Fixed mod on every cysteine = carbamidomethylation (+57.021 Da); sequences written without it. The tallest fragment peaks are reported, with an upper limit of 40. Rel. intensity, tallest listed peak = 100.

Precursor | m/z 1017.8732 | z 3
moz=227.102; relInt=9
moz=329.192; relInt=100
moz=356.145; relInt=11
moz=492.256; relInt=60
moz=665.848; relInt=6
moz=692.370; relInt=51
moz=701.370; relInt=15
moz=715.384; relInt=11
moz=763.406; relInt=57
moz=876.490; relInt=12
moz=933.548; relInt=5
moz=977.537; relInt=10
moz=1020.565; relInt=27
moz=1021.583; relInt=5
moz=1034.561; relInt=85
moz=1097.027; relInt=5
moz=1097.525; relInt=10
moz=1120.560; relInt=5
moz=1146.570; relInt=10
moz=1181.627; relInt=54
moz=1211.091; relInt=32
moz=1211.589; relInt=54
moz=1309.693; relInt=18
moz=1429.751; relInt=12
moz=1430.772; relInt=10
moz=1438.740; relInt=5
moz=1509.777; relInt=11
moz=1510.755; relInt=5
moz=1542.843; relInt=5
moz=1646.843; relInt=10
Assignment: VGSGGVMLPNHAPLVIAEQFGTLASLYPGR
Assignment confidence: 55%
Not ruled out: VGAGGVM(+15.99)LPNHAPLVIAEQFGTLASLYPGR (prob. 45%)
Measured neutral mass: 3050.598 Da
Peak labels, taking the likeliest candidate: y3 (329.192), y4 (492.256), y6 (692.370), y7 (763.406), y8 (876.490), y9 (977.537), y10 (1034.561), y11 (1181.627), y12 (1309.693), y13 (1438.740), y14 (1509.777), b8 (701.370), b12 (1120.560), b14^2+ (665.848), b15 (1429.751), b15^2+ (715.384), b16 (1542.843)

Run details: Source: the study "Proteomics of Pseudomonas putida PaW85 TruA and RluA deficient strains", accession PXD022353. This one is from Pseudomonas putida KT2440. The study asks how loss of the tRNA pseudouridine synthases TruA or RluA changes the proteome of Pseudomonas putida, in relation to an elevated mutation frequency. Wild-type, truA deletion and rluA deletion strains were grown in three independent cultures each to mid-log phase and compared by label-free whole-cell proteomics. Sample conditions: strain: PaW85 (KT2440 isogenic); material: whole cells; genotype: rluA deletion; medium: M9 glucose + casamino acids; time: mid-log phase. Proteins were proteolysed with trypsin. The instrument used was LTQ Orbitrap XL.